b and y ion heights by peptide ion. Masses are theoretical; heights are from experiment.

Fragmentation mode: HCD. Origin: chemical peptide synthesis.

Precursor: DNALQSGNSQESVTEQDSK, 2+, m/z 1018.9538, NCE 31
147.113 = 4 y1
230.077 = 59 b2
234.145 = 15 y2
301.114 = 100 b3
349.172 = 16 y3
414.198 = 18 b4
477.230 = 18 y4
542.257 = 4 b5
606.273 = 19 y5
629.289 = 5 b6
707.321 = 51 y6
806.389 = 11 y7
812.358 = 2 y15^2+
887.385 = 3 b9
893.421 = 25 y8
1022.464 = 14 y9
1150.522 = 6 y10
1237.554 = 12 y11
1351.597 = 4 y12
1408.619 = 10 y13
1495.651 = 20 y14
1623.709 = 5 y15

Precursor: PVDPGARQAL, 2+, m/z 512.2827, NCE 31
197.128 = 13 b2
312.155 = 24 b3
356.709 = 5 y7^2+
615.357 = 4 y6
712.410 = 100 y7
827.437 = 27 y8
926.505 = 7 y9

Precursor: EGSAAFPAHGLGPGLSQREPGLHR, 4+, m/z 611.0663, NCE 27
175.119 = 2 y1
187.071 = 2 b2
274.103 = 2 b3
449.581 = 4 y12^3+
468.588 = 2 y13^3+
540.289 = 2 y9^2+
570.976 = 16 y16^3+
579.336 = 1 y5
594.655 = 5 y17^3+
625.342 = 2 y11^2+
627.006 = 98 y18^3+
673.868 = 7 y12^2+
676.029 = 100 y19^3+
699.708 = 55 y20^3+
702.379 = 13 y13^2+
723.387 = 14 y21^3+
752.398 = 10 y22^3+
758.921 = 3 y14^2+
771.405 = 5 y23^3+
787.432 = 15 y15^2+
855.961 = 5 y16^2+
891.480 = 3 y17^2+
940.006 = 6 y18^2+

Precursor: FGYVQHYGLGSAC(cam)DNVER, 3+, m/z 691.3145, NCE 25
175.119 = 14 y1
205.097 = 29 b2
304.162 = 16 y2
366.677 = 2 b6^2+
368.160 = 32 b3
396.669 = 42 y6^2+
403.230 = 9 y3
432.187 = 22 y7^2+
448.208 = 2 b7^2+
467.229 = 6 b4
475.703 = 11 y8^2+
476.719 = 5 b8^2+
504.214 = 12 y9^2+
517.273 = 29 y4
533.261 = 7 b9^2+
560.756 = 8 y10^2+
561.772 = 8 b10^2+
589.267 = 5 y11^2+
595.287 = 4 b5
605.288 = 17 b11^2+
632.300 = 68 y5
640.807 = 6 b12^2+
670.799 = 9 y12^2+
720.822 = 3 b13^2+
732.346 = 10 b6
739.328 = 28 y13^2+
778.335 = 3 b14^2+
792.331 = 100 y6
803.357 = 23 y14^2+
835.357 = 4 b15^2+
852.892 = 53 y15^2+
863.368 = 45 y7
884.891 = 3 b16^2+
895.410 = 8 b7
934.423 = 49 y16^2+
950.400 = 25 y8
952.431 = 18 b8
962.934 = 76 y17^2+
1007.421 = 50 y9
1065.515 = 20 b9
1120.505 = 5 y10
1122.537 = 14 b10
1177.527 = 15 y11
1209.569 = 8 b11
1280.606 = 8 b12
1340.590 = 8 y12
1440.636 = 1 b13
1477.649 = 2 y13

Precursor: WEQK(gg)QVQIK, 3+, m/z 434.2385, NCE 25
147.113 = 44 y1
260.197 = 37 y2
316.129 = 25 b2
343.666 = 17 b4^2+
388.255 = 44 y3
407.696 = 8 b5^2+
429.264 = 10 y6^2+
444.188 = 21 b3
487.324 = 100 y4
493.293 = 9 y7^2+
557.814 = 10 y8^2+
615.382 = 50 y5
686.326 = 7 b4
814.384 = 6 b5
857.520 = 6 y6

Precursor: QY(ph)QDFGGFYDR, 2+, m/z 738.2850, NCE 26
175.119 = 20 y1
290.146 = 11 y2
372.096 = 28 b2
453.209 = 25 y3
500.154 = 3 b3
600.278 = 16 y4
615.181 = 7 b4
657.299 = 31 y5
714.321 = 100 y6
861.389 = 45 y7
976.416 = 33 y8
1104.474 = 27 y9
1347.504 = 4 y10

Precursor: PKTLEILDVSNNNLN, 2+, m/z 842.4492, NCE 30
133.061 = 31 y1
226.155 = 32 b2
246.145 = 36 y2
327.203 = 10 b3
360.188 = 9 y3
440.287 = 19 b4
474.231 = 5 y4
569.329 = 52 b5
605.838 = 8 b11^2+
662.859 = 57 b12^2+
675.306 = 15 y6
682.413 = 83 b6
719.880 = 100 b13^2+
776.422 = 49 b14^2+
795.497 = 75 b7
910.524 = 67 b8
1002.485 = 9 y9
1009.593 = 89 b9
1096.625 = 27 b10
1210.668 = 13 b11
1324.711 = 17 b12
1438.754 = 20 b13

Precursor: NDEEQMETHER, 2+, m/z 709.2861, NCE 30
175.119 = 25 y1
230.077 = 73 b2
304.162 = 25 y2
359.120 = 49 b3
441.220 = 34 y3
465.709 = 6 y7^2+
488.162 = 28 b4
530.230 = 12 y8^2+
542.268 = 58 y4
594.751 = 33 y9^2+
616.221 = 16 b5
652.265 = 33 y10^2+
671.311 = 66 y5
747.261 = 9 b6
802.351 = 100 y6
876.304 = 2 b7
930.410 = 91 y7
1059.452 = 73 y8
1114.411 = 3 b9
1188.495 = 30 y9
1243.453 = 5 b10
1303.522 = 4 y10

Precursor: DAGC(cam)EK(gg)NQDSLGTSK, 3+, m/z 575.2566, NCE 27
147.113 = 6 y1
187.071 = 53 b2
234.145 = 15 y2
244.093 = 13 b3
253.153 = 1 y5^2+
296.669 = 1 y6^2+
335.193 = 8 y3
354.182 = 4 y7^2+
388.156 = 2 b6^2+
392.214 = 47 y4
404.123 = 8 b4
418.211 = 7 y8^2+
445.177 = 9 b7^2+
475.233 = 9 y9^2+
505.298 = 24 y5
509.206 = 7 b8^2+
533.166 = 7 b5
566.720 = 5 b9^2+
592.330 = 59 y6
596.302 = 17 y10^2+
610.236 = 2 b10^2+
660.823 = 14 y11^2+
707.357 = 72 y7
740.838 = 22 y12^2+
769.349 = 100 y13^2+
775.304 = 13 b6
804.868 = 9 y14^2+
835.416 = 19 y8
889.347 = 7 b7
949.458 = 16 y9
1191.596 = 3 y10
1320.639 = 2 y11

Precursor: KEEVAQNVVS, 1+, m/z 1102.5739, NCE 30
258.145 = 17 b2
486.256 = 20 b4
557.293 = 31 b5
685.352 = 47 b6
799.394 = 37 b7
898.463 = 100 b8
997.531 = 85 b9

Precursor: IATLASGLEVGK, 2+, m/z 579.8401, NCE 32
147.113 = 5 y1
185.128 = 55 b2
204.134 = 21 y2
286.176 = 41 b3
303.203 = 24 y3
399.260 = 2 b4
432.245 = 11 y4
437.256 = 1 y9^2+
470.297 = 1 b5
545.329 = 5 y5
602.351 = 21 y6
689.383 = 60 y7
760.420 = 100 y8
856.477 = 1 b9
873.504 = 28 y9
974.552 = 40 y10
1045.589 = 18 y11

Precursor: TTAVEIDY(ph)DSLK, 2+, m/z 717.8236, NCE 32
147.113 = 17 y1
203.103 = 28 b2
260.197 = 3 y2
274.140 = 39 b3
347.229 = 15 y3
373.208 = 16 b4
410.660 = 5 y6^2+
462.256 = 10 y4
467.202 = 3 y7^2+
502.251 = 7 b5
615.335 = 3 b6
705.286 = 31 y5
820.312 = 74 y6
933.396 = 100 y7
1062.439 = 86 y8
1161.508 = 51 y9
1232.545 = 41 y10

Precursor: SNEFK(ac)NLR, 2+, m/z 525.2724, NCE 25
175.119 = 27 y1
202.082 = 100 b2
286.679 = 1 y4^2+
288.203 = 19 y2
331.125 = 50 b3
360.214 = 4 y5^2+
402.246 = 59 y3
424.735 = 2 y6^2+
478.193 = 7 b4
481.756 = 1 y7^2+
572.352 = 61 y4
648.299 = 3 b5
719.420 = 41 y5
848.462 = 21 y6